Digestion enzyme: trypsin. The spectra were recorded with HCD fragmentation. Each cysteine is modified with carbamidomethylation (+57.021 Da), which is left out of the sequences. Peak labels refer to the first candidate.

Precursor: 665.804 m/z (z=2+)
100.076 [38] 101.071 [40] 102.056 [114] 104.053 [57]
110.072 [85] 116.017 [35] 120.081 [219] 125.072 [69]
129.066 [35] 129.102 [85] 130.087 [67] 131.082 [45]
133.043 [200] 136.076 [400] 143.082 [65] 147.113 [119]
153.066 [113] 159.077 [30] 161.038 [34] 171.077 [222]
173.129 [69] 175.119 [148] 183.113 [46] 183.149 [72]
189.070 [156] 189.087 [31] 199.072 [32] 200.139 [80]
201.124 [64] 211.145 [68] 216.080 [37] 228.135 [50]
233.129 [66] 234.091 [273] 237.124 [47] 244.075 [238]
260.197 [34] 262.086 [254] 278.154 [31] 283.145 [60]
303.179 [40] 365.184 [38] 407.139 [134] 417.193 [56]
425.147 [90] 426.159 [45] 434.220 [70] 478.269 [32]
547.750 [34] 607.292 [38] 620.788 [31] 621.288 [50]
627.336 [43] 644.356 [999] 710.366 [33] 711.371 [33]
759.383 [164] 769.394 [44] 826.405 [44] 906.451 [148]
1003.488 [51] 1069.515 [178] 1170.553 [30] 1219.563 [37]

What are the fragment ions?
175.119: y1 +R; 303.179: y2 +Q; 434.220: y3 +M; 644.356: y5 +PI; 759.383: y6 +D; 906.451: y7 +F; 1069.515: y8 +Y; 1170.553: y9 +T; 262.086: b2 +CT; 425.147: b3 +Y; 417.193: y3-NH3; 244.075: b2-H2O; 407.139: b3-H2O; 133.043: a1; 234.091: a2; 183.149: int(PI-CO); 211.145: int(PI); 101.071: immonium Q; 104.053: immonium M; 120.081: immonium F; 136.076: immonium Y

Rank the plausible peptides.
{"CTYFDPIMQR": "secure, 99%"}

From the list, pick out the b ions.
b2 and b3.